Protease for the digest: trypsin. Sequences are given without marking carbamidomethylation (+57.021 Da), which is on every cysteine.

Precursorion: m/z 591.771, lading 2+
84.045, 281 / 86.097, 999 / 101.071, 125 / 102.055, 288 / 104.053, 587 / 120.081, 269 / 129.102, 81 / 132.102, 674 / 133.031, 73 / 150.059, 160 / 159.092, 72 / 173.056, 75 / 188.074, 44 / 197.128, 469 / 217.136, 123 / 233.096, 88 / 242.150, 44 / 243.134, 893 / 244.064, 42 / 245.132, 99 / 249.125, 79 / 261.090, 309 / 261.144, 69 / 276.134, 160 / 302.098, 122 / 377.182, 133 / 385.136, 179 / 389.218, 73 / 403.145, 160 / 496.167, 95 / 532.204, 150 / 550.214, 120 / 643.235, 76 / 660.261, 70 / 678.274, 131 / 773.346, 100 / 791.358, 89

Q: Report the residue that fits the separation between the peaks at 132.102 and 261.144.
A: They sit 129.042 apart, and that matches glutamate (E) (residue mass 129.043).

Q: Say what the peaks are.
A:
ion	m/z
imm E-H2O	84.045
imm L/I	86.097
imm Q	101.071
imm E	102.055
imm M	104.053
imm F	120.081
y_1	132.102
b_2	173.056
LM-CO internal	217.136
ME-CO internal	233.096
QL internal	242.150
y_2-H2O	243.134
LM internal	245.132
TF internal	249.125
ME internal	261.090
y_2	261.144
FQ internal	276.134
b_3	302.098
TFQ internal	377.182
b_4-H2O	385.136
FQL internal	389.218
b_4	403.145
b_5-H2O	532.204
b_5	550.214
b_6-H2O	660.261
b_6	678.274
b_7-H2O	773.346
b_7	791.358

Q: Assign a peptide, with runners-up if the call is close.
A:
1. DGETFQLMEL (confidence 0.99)

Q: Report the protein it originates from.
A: Lipocalin/cytosolic fatty-acid binding domain-containing protein (LOC120102889, A0A8I6A7F8), residues 129 to 138; it is shared, with other genes numbering 1.

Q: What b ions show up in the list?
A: b2, b3, b4, b5, b6 and b7.

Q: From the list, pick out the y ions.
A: y1 and y2.

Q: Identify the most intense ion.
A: m/z 86.097 is labelled imm L/I, which refers to the immonium ion of leucine or isoleucine.